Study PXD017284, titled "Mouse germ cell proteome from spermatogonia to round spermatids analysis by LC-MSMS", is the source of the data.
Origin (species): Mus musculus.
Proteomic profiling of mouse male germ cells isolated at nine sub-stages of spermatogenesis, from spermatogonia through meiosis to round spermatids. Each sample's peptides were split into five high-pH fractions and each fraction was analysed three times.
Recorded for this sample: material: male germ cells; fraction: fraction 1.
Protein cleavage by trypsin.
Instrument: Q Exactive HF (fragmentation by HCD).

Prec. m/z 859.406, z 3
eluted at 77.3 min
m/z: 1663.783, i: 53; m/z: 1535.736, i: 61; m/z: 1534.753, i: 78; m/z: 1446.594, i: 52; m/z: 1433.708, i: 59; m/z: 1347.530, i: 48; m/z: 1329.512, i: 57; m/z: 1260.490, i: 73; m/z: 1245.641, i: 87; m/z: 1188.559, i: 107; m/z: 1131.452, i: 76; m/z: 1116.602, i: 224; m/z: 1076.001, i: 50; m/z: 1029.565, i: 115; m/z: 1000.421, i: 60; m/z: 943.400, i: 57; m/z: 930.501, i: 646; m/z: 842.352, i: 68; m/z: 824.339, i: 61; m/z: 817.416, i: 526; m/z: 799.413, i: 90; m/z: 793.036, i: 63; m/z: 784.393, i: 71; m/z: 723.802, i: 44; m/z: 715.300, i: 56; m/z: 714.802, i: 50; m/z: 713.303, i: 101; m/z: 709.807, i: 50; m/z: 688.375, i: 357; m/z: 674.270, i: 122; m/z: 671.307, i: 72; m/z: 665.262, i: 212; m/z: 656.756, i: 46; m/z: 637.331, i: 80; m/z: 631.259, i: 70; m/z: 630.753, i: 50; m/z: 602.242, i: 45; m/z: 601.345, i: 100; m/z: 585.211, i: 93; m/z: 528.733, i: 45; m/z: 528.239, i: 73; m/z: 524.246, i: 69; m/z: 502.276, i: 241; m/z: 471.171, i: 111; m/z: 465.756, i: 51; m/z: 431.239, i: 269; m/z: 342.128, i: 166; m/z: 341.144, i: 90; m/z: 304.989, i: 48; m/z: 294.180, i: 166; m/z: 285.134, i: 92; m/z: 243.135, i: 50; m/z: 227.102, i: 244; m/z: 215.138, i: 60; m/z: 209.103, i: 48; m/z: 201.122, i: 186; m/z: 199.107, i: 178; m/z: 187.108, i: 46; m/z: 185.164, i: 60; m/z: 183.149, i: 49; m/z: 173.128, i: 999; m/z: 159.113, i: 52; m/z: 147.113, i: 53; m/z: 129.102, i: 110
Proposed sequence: SLPEDENKETGMESVIESVAHFK [confident]
PTMs: none
Chemical formula: C110H174N28O41S
Calculated monoisotopic mass: 2575.2112 Da
Explained intensity: 73%
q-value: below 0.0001
Species: Mus musculus
Order taken from the database: S1-L2, P3-K8, G11-M12
Peaks accounted for:
- y1-H2O, 129.102
- y1, 147.113
- int SV-CO, 159.113
- a2, 173.128
- int SV, 187.108
- int PE-CO, 199.107
- b2, 201.122
- int AH, 209.103
- int IE-CO, 215.138
- int PE, 227.102
- int IE, 243.135
- int HF, 285.134
- y2, 294.180
- int PED, 342.128
- y3, 431.239
- y8++, 465.756
- int PEDE, 471.171
- y4, 502.276
- int PEDEN, 585.211
- y5, 601.345
- y6, 688.375
- int PEDENK, 713.303
- y7-H2O, 799.413
- y7, 817.416
- y8, 930.501
- y9, 1029.565
- y10, 1116.602
- y21++, 1188.559
- y11, 1245.641
- y13, 1433.708
- y14, 1534.753
- y15, 1663.783